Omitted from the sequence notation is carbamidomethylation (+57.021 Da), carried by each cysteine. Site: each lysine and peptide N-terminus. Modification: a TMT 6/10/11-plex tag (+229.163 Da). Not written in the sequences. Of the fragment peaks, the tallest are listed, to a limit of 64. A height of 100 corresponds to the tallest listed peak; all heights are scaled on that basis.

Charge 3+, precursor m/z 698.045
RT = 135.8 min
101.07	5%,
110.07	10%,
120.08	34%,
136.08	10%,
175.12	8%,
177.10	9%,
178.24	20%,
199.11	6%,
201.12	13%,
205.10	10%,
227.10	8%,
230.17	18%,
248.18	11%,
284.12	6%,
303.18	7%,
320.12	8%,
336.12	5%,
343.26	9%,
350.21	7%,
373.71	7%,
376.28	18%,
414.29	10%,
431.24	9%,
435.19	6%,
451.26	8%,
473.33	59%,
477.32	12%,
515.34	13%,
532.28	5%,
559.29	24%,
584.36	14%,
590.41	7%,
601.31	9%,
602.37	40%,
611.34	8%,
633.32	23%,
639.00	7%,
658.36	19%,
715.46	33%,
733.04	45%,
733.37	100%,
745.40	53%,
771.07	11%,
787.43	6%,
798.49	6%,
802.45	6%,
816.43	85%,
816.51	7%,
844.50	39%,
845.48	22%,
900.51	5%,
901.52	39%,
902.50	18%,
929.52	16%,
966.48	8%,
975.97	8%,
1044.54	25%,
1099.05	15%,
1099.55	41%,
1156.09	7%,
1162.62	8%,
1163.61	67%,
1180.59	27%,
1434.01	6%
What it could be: {"LATSLEGFDIASVQQQR": "very strong"}
Modified residues: only the fixed ones; Elemental formula: C88[13C]4H151N24[15N]O30; Matched intensity: 51%; Backbone bonds with an ion: 16 of 16; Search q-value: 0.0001; Taxon: Felis catus; Order not fixed by the main ion series: none
Fragment assignments:
Q immonium: 101.07
F immonium: 120.08
y1: 175.12
GF-28 internal: 177.10
SL internal: 201.12
GF internal: 205.10
whole tag: 230.17
y2: 303.18
GFD internal: 320.12
b1: 343.26
b2: 414.29
y3: 431.24
b3: 515.34
y4: 559.29
b4-18: 584.36
b4: 602.37
y5: 658.36
b5: 715.46
y6: 745.40
y7: 816.43
a6: 816.51
b6: 844.50
b7: 901.52
y8: 929.52
y9: 1044.54
b9: 1163.61
Probable second peptide in the scan: GMNTLVGYDLVPEPK [z=3] - y1 376.28, y2 473.33, b3 532.28, b4 633.32, y5 798.49, b6 845.48, b7 902.50, b9 1180.59

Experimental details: The sample comes from Felis catus. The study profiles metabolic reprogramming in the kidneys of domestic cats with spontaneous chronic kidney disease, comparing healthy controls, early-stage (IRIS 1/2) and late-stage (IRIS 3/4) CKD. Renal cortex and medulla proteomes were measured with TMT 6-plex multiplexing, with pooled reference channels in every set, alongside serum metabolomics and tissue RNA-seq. The sample: material: kidney medulla. Protein digestion was performed with trypsin. For these measurements the instrument was Orbitrap Fusion Lumos.